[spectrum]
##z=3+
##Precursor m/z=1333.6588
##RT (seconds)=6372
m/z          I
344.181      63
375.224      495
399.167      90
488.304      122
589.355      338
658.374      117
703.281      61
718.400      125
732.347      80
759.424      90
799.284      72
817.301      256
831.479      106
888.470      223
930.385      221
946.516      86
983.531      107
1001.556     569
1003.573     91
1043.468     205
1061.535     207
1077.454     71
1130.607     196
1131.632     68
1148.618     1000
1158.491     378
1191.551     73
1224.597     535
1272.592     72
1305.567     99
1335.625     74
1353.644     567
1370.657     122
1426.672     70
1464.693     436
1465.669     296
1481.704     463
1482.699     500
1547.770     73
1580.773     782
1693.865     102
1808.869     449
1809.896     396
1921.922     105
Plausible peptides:
1. SKIDTLTELFPDWTSDDLIDIVQEYDDLETIIDK - firm
Mods: none; Molecular formula: C179H276N38O65; Monoisotopic mass: 3997.9460 Da; Mass error: +2.1 ppm; Explained intensity: 74%; Bond coverage: 18 of 33; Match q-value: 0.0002; From protein: RNA polymerase II degradation factor 1 (DEF1, P35732); Position in protein: 24-57; Order taken from the database: S1-L6, P11-I19, I32-K34
Peak identities: 344.181 (LTE internal) | 375.224 (y3+) | 399.167 (PDW internal) | 488.304 (y4+) | 589.355 (y5+) | 658.374 (b6+) | 718.400 (y6+) | 732.347 (y12-H2O++) | 759.424 (b7+) | 831.479 (y7+) | 888.470 (b8+) | 946.516 (y8+) | 983.531 (b9-H2O+) | 1001.556 (b9+) | 1061.535 (y9+) | 1130.607 (b10-H2O+) | 1148.618 (b10+) | 1224.597 (y10+) | 1335.625 (y11-H2O+) | 1353.644 (y11+) | 1464.693 (y12-NH3+) | 1481.704 (y12+) | 1482.699 (y12+ iso1) | 1580.773 (y13+) | 1693.865 (y14+) | 1808.869 (y15+)

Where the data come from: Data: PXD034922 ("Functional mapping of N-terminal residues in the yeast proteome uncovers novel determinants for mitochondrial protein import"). Species: Saccharomyces cerevisiae. Sample details: strain: BY4741; material: cells; genotype: MAK3-protein A tagged; treatment: bait Mak3p (NatC); extract: IgG affinity purification of translating ribosomes (sel-TRAP). Proteins were proteolysed with trypsin. Note that the data were acquired on Q Exactive with HCD fragmentation.